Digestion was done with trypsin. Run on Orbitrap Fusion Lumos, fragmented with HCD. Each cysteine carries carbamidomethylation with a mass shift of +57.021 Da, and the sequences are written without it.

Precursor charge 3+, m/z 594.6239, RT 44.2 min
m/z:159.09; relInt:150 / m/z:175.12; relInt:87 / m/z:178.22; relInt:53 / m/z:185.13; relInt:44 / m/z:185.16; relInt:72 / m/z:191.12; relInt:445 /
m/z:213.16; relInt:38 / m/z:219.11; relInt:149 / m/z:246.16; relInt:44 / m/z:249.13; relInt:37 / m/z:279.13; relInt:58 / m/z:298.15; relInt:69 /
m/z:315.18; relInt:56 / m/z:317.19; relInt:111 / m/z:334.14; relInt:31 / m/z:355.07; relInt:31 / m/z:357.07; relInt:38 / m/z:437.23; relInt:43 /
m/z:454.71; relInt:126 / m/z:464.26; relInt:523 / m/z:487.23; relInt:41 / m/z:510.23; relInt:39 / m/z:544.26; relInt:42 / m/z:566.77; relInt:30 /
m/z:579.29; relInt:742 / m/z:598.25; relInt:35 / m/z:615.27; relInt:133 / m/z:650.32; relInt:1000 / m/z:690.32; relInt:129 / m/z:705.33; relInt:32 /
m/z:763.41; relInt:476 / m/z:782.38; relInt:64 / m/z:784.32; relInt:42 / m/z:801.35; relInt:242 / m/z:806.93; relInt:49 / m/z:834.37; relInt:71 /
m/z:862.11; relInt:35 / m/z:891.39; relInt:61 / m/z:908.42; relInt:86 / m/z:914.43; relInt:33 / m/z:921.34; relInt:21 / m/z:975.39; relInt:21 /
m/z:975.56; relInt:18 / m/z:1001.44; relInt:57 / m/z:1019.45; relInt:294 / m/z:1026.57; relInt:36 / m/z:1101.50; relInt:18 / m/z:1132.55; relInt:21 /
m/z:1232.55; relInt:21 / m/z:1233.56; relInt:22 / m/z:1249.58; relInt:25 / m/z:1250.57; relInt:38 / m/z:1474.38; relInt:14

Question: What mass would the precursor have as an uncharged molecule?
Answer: 1780.850 Da. Working: subtract the proton mass 1.00728 from the m/z, then multiply by 3.

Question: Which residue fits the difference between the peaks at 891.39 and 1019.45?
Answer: It works out to 128.06, which fits glutamine (Q) (residue mass 128.06).

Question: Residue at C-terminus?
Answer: Arginine, R.

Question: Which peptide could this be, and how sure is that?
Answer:
  AFWKGDEGQLADFAAR: firm, 99%

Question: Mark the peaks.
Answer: 650.32 = y6, 579.29 = y5, 464.26 = y4, 763.41 = y7, 191.12 = a2, 1019.45 = b9, 159.09 = W immonium, 219.11 = b2, 317.19 = y3, 175.12 = y1, 834.37 = b7, 782.38 = y14(2+), 891.39 = b8, 1001.44 = b9-H2O, 315.18 = int(WK), 185.13 = int(LA), 246.16 = y2, 437.23 = y8-H2O(2+), 487.23 = int(WKGD), 510.23 = b9(2+), 1250.57 = y12 iso1, 705.33 = b6, 334.14 = int(ADF), 566.77 = b10(2+), 1249.58 = y12, 1232.55 = y12-NH3, 1132.55 = b10

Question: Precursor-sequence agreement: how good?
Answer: theoretical_mz=594.6250; error=-1.9 ppm.

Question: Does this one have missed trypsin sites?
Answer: Number missed: 1, directly after K4.